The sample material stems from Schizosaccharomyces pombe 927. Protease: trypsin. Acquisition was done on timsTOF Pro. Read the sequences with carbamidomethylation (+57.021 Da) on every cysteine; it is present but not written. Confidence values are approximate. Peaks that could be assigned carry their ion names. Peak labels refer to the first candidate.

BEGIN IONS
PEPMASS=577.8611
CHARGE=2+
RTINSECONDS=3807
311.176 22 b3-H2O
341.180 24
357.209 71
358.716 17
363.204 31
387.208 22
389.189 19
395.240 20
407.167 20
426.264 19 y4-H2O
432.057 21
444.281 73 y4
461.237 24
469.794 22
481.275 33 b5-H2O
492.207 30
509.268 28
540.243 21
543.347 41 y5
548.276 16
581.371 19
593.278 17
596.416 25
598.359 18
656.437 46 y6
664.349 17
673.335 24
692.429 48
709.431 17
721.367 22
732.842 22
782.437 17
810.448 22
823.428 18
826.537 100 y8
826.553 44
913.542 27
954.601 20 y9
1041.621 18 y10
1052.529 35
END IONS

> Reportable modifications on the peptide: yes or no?
Nope.

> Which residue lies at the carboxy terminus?
It is lysine (K).

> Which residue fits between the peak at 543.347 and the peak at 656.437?
Between the peaks lies a gap of 113.090, matching leucine or isoleucine (L/I), for which the residue mass is 113.084.

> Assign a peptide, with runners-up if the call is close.
ISQGILVPTVK, 0.99

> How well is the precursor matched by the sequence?
The theoretical value, m/z 577.8608, yields a relative error of +0.5 ppm.